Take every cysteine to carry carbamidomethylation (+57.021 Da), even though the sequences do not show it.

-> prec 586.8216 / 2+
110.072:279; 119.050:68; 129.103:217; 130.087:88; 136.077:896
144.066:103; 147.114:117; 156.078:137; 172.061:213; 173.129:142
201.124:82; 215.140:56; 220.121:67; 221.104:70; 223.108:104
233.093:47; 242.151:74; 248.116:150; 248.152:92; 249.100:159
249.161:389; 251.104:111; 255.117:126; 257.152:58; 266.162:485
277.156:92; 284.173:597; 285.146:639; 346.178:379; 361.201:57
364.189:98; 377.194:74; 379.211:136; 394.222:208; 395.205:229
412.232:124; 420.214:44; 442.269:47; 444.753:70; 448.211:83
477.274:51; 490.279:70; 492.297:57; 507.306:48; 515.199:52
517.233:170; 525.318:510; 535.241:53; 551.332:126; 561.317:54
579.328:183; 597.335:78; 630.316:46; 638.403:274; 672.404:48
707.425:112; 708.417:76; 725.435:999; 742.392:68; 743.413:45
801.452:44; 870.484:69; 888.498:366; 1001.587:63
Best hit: [+42.0106]-ELYSILQHK, 0.99
Mods: acetylation on the N-terminus | Calculated mass: 1171.6237 Da | Explained intensity: 83% | Bonds covered: 8 of 8 | From protein: Glycerol-3-phosphate dehydrogenase [NAD(+)], cytoplasmic (GPD1, P21695) | Position in protein: 305-313
Ion assignments:
mz,ion
110.072,Imm-H
129.103,y1-H2O
130.087,y1-NH3
136.077,Imm-Y
144.066,a1
147.114,y1
172.061,b1
173.129,internal SI-CO
201.124,internal SI
223.108,internal YS-CO
233.093,internal YS-H2O
242.151,internal LQ
249.161,internal LY-CO
251.104,internal YS
257.152,a2
266.162,y2-H2O
277.156,internal LY
284.173,y2
285.146,b2
346.178,internal LYS-H2O
364.189,internal LYS
379.211,internal LQH
394.222,y3-H2O
395.205,y3-NH3
412.232,y3
420.214,a3
442.269,internal SILQ
444.753,y7++
448.211,b3
477.274,internal LYSI
492.297,internal ILQH
507.306,y4-H2O
517.233,b4-H2O
525.318,y4
535.241,b4
630.316,b5-H2O
638.403,y5
707.425,y6-H2O
725.435,y6
870.484,y7-H2O
888.498,y7
1001.587,y8

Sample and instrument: This sample is of Homo sapiens origin. Proteolytic enzyme: trypsin. These are HCD spectra.